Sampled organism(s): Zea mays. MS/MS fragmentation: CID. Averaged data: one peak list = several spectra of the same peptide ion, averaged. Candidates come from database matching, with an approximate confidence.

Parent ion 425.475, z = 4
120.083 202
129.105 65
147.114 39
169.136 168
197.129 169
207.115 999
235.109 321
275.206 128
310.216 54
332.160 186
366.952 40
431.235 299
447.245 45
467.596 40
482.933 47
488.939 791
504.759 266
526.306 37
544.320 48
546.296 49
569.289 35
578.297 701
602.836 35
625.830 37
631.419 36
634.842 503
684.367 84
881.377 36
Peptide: SFPVLFDM(ox)DKVEKK
How sure: very high
Other possibilities: nothing close
Modifications: oxidation on M8
Calculated mass: 1697.8698 Da
Share of listed intensity explained: 98%
Bond coverage: 9 of 13
Fragment annotation:
* 120.08 = F immonium
* 129.11 = y(1)-H2O
* 147.11 = y(1)
* 169.14 = int(PV-CO)
* 197.13 = int(PV)
* 207.12 = a(2)
* 235.11 = b(2)
* 275.21 = y(2)
* 310.22 = int(PVL)
* 332.16 = b(3)
* 366.95 = y(12)++++
* 431.24 = b(4)
* 447.25 = y(7)++
* 488.94 = y(12)+++
* 504.76 = y(8)++
* 526.31 = b(5)-H2O
* 544.32 = b(5)
* 546.30 = y(9)-CH4SO++
* 569.29 = y(9)-H2O++
* 578.30 = y(9)++
* 602.84 = y(10)-CH4SO++
* 625.83 = y(10)-H2O++
* 631.42 = y(5)
* 634.84 = y(10)++
* 684.37 = y(11)++